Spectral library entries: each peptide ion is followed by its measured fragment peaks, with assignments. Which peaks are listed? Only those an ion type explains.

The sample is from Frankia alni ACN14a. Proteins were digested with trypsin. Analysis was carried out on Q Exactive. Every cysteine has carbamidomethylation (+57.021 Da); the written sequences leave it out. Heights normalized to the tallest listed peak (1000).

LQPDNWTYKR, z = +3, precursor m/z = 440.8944
[101.071, 134] = immonium Q,[112.087, 130] = immonium R-NH3,[136.076, 193] = immonium Y,[158.093, 100] = y1-NH3,[159.092, 776] = immonium W,
[175.119, 1000] = y1,[225.123, 369] = b2-NH3,[242.150, 532] = b2,[303.213, 88] = y2,[327.130, 274] = internal PDN,
[434.227, 189] = y6 2+,[491.743, 191] = y7 2+,[540.268, 757] = y8 2+,[567.326, 584] = y4,[595.295, 89] = y9-H2O 2+,
[595.786, 130] = y9-NH3 2+,[753.405, 319] = y5,[850.422, 87] = y6-NH3,[867.447, 444] = y6,[965.458, 144] = y7-NH3,
[982.473, 482] = y7
Posterior probability: 0.99

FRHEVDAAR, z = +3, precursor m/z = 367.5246
[84.045, 166] = immonium E-H2O,[102.055, 585] = immonium E,[110.072, 249] = immonium H,[112.087, 65] = immonium R-NH3,[120.081, 300] = immonium F,
[158.093, 142] = y1-NH3,[159.078, 30] = internal DA-CO,[175.119, 492] = y1,[187.071, 64] = internal DA,[221.122, 205] = b3 2+,
[229.130, 81] = y2-NH3,[246.157, 141] = y2,[258.109, 38] = internal DAA,[285.643, 489] = b4 2+,[286.139, 92] = internal VDA,
[287.150, 223] = b2-NH3,[304.178, 279] = b2,[317.193, 707] = y3,[335.177, 105] = b5 2+,[361.521, 138] = prec-H2O 3+,
[383.686, 41] = b6-H2O 2+,[392.692, 102] = b6 2+,[413.241, 58] = a3,[415.194, 65] = y4-NH3,[424.210, 58] = b3-NH3,
[432.220, 1000] = y4,[441.236, 526] = b3,[468.738, 23] = y8-NH3 2+,[477.249, 72] = y8 2+,[531.289, 225] = y5,
[542.280, 74] = a4,[570.279, 377] = b4,[642.321, 47] = y6-H2O,[660.328, 77] = y6
Posterior probability: 0.99